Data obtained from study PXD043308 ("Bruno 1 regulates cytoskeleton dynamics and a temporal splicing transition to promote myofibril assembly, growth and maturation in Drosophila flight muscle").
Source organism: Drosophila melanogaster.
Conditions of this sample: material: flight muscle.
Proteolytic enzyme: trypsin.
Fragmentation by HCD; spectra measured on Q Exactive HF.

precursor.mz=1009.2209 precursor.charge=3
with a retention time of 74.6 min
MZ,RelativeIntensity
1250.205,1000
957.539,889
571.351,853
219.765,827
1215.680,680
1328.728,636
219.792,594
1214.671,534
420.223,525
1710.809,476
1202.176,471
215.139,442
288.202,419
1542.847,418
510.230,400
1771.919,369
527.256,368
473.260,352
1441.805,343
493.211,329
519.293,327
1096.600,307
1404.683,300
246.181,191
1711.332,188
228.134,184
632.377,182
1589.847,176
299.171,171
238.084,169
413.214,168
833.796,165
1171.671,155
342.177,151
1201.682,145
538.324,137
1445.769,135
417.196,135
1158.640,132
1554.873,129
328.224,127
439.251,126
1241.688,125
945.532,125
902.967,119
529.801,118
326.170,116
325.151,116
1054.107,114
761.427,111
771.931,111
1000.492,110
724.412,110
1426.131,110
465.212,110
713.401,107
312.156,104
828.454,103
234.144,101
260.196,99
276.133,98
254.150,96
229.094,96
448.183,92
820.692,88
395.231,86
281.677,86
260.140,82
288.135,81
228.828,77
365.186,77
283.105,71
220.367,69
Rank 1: ANLNNPPISGLATAHLINGTVPVEIVWSK
Assignment confidence: confident
Chemical formula: C137H221N37O40
Monoisotopic mass: 3024.6397 Da
Mass error: +0.4 ppm
Bonds covered: 15 of 28
Protein match: Bifunctional glutamate/proline--tRNA ligase (GluProRS, P28668)
Organism: Drosophila melanogaster
Measured neutral mass: 3024.641 Da
Ion assignments:
234.144	y2
299.171	b3
326.170	int(PVE)
342.177	int(NLN)
395.231	int(PPIS)
413.214	b4
420.223	y3
510.230	b5-NH3
519.293	y4
527.256	b5
538.324	int(PVEIV)
632.377	y5
761.427	y6
957.539	y8
1096.600	y21^2
1201.682	y23^2
1214.671	y11
1215.680	y11 iso1
1241.688	y24-NH3^2
1250.205	y24^2
1328.728	y12
1441.805	y13
1554.873	y14